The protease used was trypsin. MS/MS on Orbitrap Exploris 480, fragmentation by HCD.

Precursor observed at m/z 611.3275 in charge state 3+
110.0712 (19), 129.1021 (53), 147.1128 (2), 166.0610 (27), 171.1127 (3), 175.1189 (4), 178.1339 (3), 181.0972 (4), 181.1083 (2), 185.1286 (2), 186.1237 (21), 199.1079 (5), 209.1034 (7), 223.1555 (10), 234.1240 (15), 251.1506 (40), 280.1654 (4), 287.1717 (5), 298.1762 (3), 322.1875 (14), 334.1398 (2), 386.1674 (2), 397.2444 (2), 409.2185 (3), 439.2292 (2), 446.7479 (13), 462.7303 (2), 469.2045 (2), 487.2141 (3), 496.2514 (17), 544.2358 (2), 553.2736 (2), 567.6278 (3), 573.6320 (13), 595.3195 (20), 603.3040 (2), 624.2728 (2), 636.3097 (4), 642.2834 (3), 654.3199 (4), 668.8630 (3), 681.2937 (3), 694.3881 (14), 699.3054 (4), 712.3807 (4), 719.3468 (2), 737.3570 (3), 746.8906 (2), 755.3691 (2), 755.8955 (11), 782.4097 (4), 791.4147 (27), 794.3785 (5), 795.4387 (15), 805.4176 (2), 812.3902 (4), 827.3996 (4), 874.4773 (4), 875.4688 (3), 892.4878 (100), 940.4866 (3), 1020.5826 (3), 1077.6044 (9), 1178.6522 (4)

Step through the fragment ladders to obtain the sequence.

Precursor at m/z 611.3275 and 3+, hence neutral mass 1830.961 Da.

y series, C-terminal residue first, counted from water plus a proton (19.018):
y1 175.1189: +156.1011 = R
y3 439.2292: +264.1103 = a mass that would fit T + Y
y? 595.3195: +156.0903 = a mass that would fit R, or G + V
y? 694.3881: +99.0686 = V
y? 795.4387: +101.0506 = T
y? 892.4878: +97.0491 = P
y? 1020.5826: +128.0948 = K
y? 1077.6044: +57.0218 = G
y? 1178.6522: +101.0478 = T
How far from the last y ion to MH+? 653.32 = a gap of unknown composition

b-ion series, N-terminus onward, starting at 1.007 (a proton):
b2 251.1506: +250.1433 = a mass that would fit H + L/I
b3 322.1875: +71.0369 = A
b4 409.2185: +87.0310 = S
b5 496.2514: +87.0329 = S
b6 553.2736: +57.0222 = G
b7 654.3199: +101.0463 = T
b8 755.3691: +101.0492 = T
b9 812.3902: +57.0211 = G
b10 940.4866: +128.0964 = K

Partial sequence: (250.1433 Da)ASSGTTGKPTV(156.0903 Da)(264.1103 Da)R.

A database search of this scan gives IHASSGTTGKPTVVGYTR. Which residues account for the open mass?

IH weighs 250.143, for the gap of 250.1433.
VG weighs 156.090, for the gap of 156.0903.
YT weighs 264.111, for the gap of 264.1103.
Calculated mass 1830.959 Da; observed 1830.961 Da.

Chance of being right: 99%
Marked peaks:
110.0712 H immonium
171.1127 PT-CO internal
175.1189 y1+
181.0972 PT-H2O internal
181.1083 HA-CO internal
186.1237 GK internal
199.1079 PT internal
209.1034 HA internal
223.1555 a2+
251.1506 b2+
280.1654 PTV-H2O internal
287.1717 TGK internal
298.1762 PTV internal
322.1875 b3+
397.2444 PTVV internal
409.2185 b4+
439.2292 y3+
446.7479 y8++
496.2514 b5+
553.2736 b6+
573.6320 y17+++
595.3195 y5+
636.3097 b7-H2O+
654.3199 b7+
668.8630 b14++
694.3881 y6+
712.3807 y14++
737.3570 b8-H2O+
746.8906 y15-H2O++
755.3691 b8+
755.8955 y15++
782.4097 y16-H2O++
791.4147 y16++
794.3785 b9-H2O+
795.4387 y7+
812.3902 b9+
874.4773 y8-H2O+
875.4688 y8-NH3+
892.4878 y8+
940.4866 b10+
1020.5826 y9+
1077.6044 y10+
1178.6522 y11+